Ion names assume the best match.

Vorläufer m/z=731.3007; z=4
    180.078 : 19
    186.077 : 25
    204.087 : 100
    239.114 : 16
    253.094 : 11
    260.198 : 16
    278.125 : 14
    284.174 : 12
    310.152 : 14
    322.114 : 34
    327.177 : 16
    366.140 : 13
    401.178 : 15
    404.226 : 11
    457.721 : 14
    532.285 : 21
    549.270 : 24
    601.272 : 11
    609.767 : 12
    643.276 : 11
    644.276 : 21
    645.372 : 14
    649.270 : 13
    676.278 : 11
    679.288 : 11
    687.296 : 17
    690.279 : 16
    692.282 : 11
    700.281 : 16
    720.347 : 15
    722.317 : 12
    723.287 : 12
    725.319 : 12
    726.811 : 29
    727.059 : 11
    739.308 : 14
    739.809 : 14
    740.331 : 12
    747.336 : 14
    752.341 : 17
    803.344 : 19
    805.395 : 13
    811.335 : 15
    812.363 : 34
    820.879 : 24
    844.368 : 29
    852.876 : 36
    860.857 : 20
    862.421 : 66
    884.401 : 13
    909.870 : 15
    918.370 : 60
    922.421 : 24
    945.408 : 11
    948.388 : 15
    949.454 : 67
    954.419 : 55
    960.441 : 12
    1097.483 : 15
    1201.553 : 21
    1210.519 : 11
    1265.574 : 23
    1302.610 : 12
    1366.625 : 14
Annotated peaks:
186.077 HexNAc-H2O
204.087 HexNAc
260.198 y2+
322.114 b3-NH3+
366.140 HexHexNAc
549.270 y4+
644.276 b6+
720.347 y12-CH4SO++
723.287 b12++
740.331 b7-NH3+
747.336 y6-CH4SO+
752.341 y12++
811.335 y6+
852.876 Y0++
884.401 y7-CH4SO+
948.388 y7+
954.419 Y1++
1265.574 y10+
1302.610 y11-CH4SO+
1366.625 y11+
Top hit: SN(+1216.42)HTGFLHM(+15.99)DC(+57.02)EIK picked at isotope +1 - probable, 90%
Modified residues: an N-glycan of composition HexNAc2Hex5 on N2, oxidation on M9 and carbamidomethylation on C11 | Elemental formula: C117H185N23O59S2 | Monoisotopic mass: 2920.1624 Da | Intensity explained: 37% | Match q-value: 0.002 | Residues whose order the peaks leave open: S1-N2, G5-F6, M9-D10, C11-E12, I13-K14

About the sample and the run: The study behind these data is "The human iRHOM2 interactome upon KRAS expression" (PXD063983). This sample is of Homo sapiens origin. Conditions of this sample: material: cells (anti-HA immunoprecipitate); genotype: HA-iRhom2 wild type; treatment: GFP control; medium: DMEM high glucose with 10% FBS; extract: anti-HA pull-down, on-bead tryptic digest. The proteins had been digested by trypsin. Note that the data were acquired on Q Exactive with HCD fragmentation.